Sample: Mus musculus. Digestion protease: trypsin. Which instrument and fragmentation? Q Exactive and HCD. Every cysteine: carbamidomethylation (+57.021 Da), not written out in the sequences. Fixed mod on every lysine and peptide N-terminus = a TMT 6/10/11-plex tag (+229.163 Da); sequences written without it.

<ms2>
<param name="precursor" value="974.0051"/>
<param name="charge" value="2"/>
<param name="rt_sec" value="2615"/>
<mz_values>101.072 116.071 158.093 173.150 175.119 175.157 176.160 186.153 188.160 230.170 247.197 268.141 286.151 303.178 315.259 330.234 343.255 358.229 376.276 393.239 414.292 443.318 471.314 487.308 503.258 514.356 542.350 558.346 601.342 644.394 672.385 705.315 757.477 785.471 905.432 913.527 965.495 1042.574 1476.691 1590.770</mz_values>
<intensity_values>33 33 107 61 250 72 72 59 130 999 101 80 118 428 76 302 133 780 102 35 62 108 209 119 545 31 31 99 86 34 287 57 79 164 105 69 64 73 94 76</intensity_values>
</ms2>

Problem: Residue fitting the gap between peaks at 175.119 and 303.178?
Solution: A difference of 128.059 is observed; it matches glutamine (Q), residue mass 128.059.

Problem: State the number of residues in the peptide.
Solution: The peptide is 15 residues long.

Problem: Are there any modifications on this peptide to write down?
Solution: Yep: deamidation on Q7.

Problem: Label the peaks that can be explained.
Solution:
ion	m/z
imm Q	101.072
y1-NH3	158.093
y1	175.119
intact tag	230.170
y2-NH3	286.151
y2	303.178
a1	330.234
b1	358.229
a2	443.318
b2	471.314
y4	503.258
b3	558.346
a4	644.394
b4	672.385
y6	705.315
a5	757.477
b5	785.471
y8	905.432
b6	913.527
precursor-NH3^2+	965.495
b7	1042.574
y13	1476.691

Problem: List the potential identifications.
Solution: QISNLQQ(+0.98)SISDAEQR
Certainty: 0.98

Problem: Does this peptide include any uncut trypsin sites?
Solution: None present.

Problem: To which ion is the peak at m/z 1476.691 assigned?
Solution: At m/z 1476.691: y13, corresponding to the last 13 residues (SNLQQSISDAEQR), charge 1+.